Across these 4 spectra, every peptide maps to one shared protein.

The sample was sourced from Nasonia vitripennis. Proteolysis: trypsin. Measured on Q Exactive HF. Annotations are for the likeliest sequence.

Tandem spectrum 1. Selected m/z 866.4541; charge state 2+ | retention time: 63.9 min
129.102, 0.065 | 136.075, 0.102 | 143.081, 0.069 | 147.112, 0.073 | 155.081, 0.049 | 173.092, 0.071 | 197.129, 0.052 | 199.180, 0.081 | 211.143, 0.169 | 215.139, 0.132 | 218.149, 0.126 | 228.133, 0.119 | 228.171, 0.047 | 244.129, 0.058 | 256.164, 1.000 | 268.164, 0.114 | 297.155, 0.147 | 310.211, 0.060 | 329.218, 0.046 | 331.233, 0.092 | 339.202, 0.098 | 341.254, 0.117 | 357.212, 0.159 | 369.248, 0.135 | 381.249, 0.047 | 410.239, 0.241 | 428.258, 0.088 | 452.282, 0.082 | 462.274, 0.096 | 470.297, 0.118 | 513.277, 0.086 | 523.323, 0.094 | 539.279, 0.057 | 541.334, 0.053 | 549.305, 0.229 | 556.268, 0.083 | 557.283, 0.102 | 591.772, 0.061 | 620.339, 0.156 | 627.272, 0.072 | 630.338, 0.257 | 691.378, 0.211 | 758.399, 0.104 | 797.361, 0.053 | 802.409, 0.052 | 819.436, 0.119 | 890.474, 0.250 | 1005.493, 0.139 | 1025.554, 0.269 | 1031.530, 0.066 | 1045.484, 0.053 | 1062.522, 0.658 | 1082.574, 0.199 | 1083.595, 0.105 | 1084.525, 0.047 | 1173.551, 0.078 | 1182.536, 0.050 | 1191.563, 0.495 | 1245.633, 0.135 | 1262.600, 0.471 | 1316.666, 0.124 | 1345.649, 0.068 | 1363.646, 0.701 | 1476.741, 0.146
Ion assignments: y1-H2O at 129.102, b2 at 143.081, y1 at 147.112, internal TA-H2O at 155.081, internal TA at 173.092, internal IT-H2O at 197.129, internal IT at 215.139, y2 at 218.149, a3 at 228.171, b3 at 256.164, y3 at 331.233, a4 at 341.254, b4 at 369.248, b5-H2O at 452.282, y4 at 462.274, b5 at 470.297, b6-H2O at 523.323, b6 at 541.334, y5 at 549.305, y6 at 620.339, y7 at 691.378, y8-NH3 at 802.409, y8 at 819.436, y9 at 890.474, y10 at 1005.493, y11 at 1062.522, y12-H2O at 1173.551, y12 at 1191.563, y13 at 1262.600, y14-H2O at 1345.649, y14 at 1363.646, y15 at 1476.741
Candidate peptides:
* AAIITAEGDAQAASMLAK [0.99]
Likely also present: VQAEQPNDSNVVAYGPGLQPQMVR, 3+, precursor 866.43. Ions: b2 at 228.133, b5 at 556.268, y5 at 630.338, y6 at 758.399, y9 at 1025.554, y10 at 1082.574, b11 at 1182.536, y11 at 1245.633, y12 at 1316.666

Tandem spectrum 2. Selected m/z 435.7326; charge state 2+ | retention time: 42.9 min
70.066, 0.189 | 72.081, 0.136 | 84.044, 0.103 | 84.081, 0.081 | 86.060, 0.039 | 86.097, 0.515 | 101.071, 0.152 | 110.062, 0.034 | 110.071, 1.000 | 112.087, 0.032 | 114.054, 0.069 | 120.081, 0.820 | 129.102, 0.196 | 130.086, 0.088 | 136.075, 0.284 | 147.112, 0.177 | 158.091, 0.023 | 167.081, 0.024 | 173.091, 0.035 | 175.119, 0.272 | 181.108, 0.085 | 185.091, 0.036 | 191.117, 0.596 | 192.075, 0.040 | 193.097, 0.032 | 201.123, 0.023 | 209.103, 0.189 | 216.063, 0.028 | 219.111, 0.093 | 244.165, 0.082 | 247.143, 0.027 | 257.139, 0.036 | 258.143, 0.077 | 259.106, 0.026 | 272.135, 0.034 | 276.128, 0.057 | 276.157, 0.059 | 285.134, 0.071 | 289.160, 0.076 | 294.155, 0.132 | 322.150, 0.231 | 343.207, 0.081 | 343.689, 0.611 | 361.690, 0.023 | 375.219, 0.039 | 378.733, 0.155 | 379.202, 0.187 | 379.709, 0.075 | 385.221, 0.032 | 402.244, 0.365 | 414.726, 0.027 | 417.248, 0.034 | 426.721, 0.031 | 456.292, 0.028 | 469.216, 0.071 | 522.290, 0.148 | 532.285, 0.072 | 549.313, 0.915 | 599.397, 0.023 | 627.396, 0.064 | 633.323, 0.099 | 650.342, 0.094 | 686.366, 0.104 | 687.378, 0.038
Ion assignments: a1 at 86.060, immonium L/I at 86.097, immonium H at 110.071, immonium R-NH3 at 112.087, b1 at 114.054, immonium F at 120.081, y1-NH3 at 158.091, b2-H2O at 167.081, y1 at 175.119, internal AH-CO at 181.108, b2 at 185.091, internal AH at 209.103, internal HF-CO at 257.139, y2-NH3 at 272.135, internal HF at 285.134, y2 at 289.160, a3 at 294.155, b3 at 322.150, y5(2+) at 343.689, y3-NH3 at 385.221, y3 at 402.244, precursor-H2O(2+) at 426.721, b4 at 469.216, y4-NH3 at 532.285, y4 at 549.313, y5 at 686.366
Candidate peptides:
* [Acetyl]-AAHFLNR [0.99]

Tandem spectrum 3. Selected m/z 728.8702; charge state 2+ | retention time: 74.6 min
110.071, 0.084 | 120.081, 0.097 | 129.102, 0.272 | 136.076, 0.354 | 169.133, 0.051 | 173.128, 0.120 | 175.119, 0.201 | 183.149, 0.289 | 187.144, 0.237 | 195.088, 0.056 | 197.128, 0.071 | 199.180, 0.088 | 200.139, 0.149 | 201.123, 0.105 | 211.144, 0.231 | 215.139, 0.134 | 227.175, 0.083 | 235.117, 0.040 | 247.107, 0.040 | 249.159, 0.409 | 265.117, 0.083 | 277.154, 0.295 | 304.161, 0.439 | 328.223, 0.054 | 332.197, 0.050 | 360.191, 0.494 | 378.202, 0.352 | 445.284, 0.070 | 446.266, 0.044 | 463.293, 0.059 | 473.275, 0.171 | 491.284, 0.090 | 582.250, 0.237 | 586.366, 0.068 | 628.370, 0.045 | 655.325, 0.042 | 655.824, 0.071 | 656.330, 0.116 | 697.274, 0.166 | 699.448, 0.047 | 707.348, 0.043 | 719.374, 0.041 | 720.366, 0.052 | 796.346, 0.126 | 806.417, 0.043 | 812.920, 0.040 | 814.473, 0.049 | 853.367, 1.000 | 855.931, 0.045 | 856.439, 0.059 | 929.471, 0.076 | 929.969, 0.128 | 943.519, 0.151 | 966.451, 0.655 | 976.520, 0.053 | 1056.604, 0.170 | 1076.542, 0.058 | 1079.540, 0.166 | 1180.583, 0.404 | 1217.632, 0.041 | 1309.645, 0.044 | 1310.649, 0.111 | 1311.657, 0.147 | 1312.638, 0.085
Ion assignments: immonium Y at 136.076, y1 at 175.119, internal TI-CO at 187.144, internal TI-H2O at 197.128, internal IL-CO at 199.180, internal TI at 215.139, internal IL at 227.175, internal YT-H2O at 247.107, a2 at 249.159, internal YT at 265.117, b2 at 277.154, y2 at 304.161, internal TIL at 328.223, b3-H2O at 360.191, b3 at 378.202, a4 at 463.293, b4-H2O at 473.275, b4 at 491.284, y4 at 582.250, y5 at 697.274, y6 at 796.346, y7 at 853.367, y8 at 966.451, y9 at 1079.540, y10 at 1180.583
Candidate peptides:
* IYTILGVDYDER [0.99]

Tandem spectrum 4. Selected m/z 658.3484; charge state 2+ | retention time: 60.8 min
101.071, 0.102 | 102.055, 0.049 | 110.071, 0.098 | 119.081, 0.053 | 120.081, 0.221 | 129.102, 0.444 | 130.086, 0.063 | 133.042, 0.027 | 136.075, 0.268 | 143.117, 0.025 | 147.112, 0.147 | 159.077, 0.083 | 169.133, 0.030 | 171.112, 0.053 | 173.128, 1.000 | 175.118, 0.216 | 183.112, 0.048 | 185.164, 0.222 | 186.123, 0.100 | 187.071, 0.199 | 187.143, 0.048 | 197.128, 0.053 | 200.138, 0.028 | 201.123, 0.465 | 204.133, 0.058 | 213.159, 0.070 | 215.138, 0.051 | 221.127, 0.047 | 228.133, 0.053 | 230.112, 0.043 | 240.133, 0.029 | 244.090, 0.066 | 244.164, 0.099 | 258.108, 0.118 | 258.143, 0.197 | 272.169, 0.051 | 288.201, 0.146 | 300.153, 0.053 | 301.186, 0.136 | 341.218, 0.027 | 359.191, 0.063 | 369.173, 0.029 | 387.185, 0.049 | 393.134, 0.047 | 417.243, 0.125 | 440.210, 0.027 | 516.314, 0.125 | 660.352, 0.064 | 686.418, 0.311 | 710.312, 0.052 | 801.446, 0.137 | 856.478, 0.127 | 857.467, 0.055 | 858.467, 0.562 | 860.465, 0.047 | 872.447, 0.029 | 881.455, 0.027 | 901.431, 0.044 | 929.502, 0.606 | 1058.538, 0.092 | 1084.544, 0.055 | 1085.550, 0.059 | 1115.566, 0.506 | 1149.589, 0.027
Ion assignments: immonium E at 102.055, internal LG-CO at 143.117, internal GE-CO at 159.077, internal LG at 171.112, a2 at 173.128, y1 at 175.118, b2-H2O at 183.112, internal LV-CO at 185.164, internal GE at 187.071, b2 at 201.123, internal LV at 213.159, b3-H2O at 240.133, internal AGD at 244.090, internal GEA at 258.108, b3 at 258.143, y2 at 288.201, internal LGE at 300.153, a4 at 359.191, b4-H2O at 369.173, b4 at 387.185, y3 at 417.243, b5-H2O at 440.210, y4 at 516.314, y6 at 686.418, y7 at 801.446, y8 at 858.467, y9 at 929.502, y10 at 1058.538, y11 at 1115.566
Candidate peptides:
* SLGEAGDGLVELR [0.99]

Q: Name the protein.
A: Prohibitin (100114121, A0A7M7QX96).

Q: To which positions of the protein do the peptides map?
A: AAHFLNR (2-8), IYTILGVDYDER (106-117), AAIITAEGDAQAASMLAK (209-226), SLGEAGDGLVELR (227-239).

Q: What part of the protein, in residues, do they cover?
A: 50 of 272 residues; coverage 18%.